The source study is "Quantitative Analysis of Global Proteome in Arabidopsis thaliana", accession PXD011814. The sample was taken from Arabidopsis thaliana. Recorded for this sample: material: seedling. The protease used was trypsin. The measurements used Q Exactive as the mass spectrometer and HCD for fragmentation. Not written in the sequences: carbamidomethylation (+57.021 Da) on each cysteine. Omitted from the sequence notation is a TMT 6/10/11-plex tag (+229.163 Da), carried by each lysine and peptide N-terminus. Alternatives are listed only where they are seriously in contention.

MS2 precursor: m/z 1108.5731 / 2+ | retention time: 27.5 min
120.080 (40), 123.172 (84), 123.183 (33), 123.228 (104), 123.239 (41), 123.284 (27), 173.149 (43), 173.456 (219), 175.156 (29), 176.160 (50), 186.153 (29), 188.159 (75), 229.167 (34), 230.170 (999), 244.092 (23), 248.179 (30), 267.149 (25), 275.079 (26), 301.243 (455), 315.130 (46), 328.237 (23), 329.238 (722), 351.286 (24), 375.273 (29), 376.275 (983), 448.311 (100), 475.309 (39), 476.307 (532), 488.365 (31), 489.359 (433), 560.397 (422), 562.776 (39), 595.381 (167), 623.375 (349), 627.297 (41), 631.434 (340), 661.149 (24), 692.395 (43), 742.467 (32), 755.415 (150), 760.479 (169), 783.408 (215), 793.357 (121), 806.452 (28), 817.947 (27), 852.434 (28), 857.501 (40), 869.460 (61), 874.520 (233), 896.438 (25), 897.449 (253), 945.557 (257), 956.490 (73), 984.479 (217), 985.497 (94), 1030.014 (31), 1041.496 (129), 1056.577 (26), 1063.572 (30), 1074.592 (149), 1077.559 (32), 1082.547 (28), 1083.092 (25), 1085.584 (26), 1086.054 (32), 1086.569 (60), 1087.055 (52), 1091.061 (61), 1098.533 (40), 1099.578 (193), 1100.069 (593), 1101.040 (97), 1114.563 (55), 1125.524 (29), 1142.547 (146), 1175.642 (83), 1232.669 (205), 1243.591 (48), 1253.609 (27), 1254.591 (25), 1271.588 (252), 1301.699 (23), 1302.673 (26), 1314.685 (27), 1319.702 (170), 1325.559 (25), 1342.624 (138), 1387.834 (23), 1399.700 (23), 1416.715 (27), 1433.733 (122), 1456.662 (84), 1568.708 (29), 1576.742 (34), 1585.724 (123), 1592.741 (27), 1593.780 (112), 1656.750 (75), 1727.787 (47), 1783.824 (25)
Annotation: 120.080 [imm F]; 230.170 [intact tag]; 244.092 [internal-NE]; 275.079 [internal-CN]; 301.243 [a1]; 315.130 [internal-EAN]; 329.238 [b1]; 376.275 [y1]; 448.311 [a2]; 476.307 [b2]; 489.359 [y2]; 560.397 [y3]; 595.381 [a3]; 623.375 [b3]; 631.434 [y4]; 742.467 [y5-H2O]; 755.415 [a4]; 760.479 [y5]; 783.408 [b4]; 874.520 [y6]; 897.449 [b5]; 945.557 [y7]; 956.490 [a6]; 984.479 [b6]; 1041.496 [b7]; 1056.577 [y8-H2O]; 1074.592 [y8]; 1099.578 [prec-H2O^2]; 1100.069 [prec-NH3^2]; 1125.524 [b8-NH3]; 1142.547 [b8]; 1175.642 [y9]; 1232.669 [y10]; 1243.591 [a9]; 1271.588 [b9]; 1301.699 [y11-H2O]; 1302.673 [y11-NH3]; 1319.702 [y11]; 1342.624 [b10]; 1416.715 [y12-NH3]; 1433.733 [y12]; 1456.662 [b11]; 1576.742 [y13-NH3]; 1585.724 [b12]; 1593.780 [y13]; 1656.750 [b13]; 1727.787 [b14]
Candidate peptides:
  VFFCNSGTEANEAAIK	0.99
Molecular formula: C92[13C]8H156N22[15N]2O30S
Calculated monoisotopic mass: 2215.1349 Da
Precursor error: -1.5 ppm
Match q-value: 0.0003
Order not fixed by the main ion series: none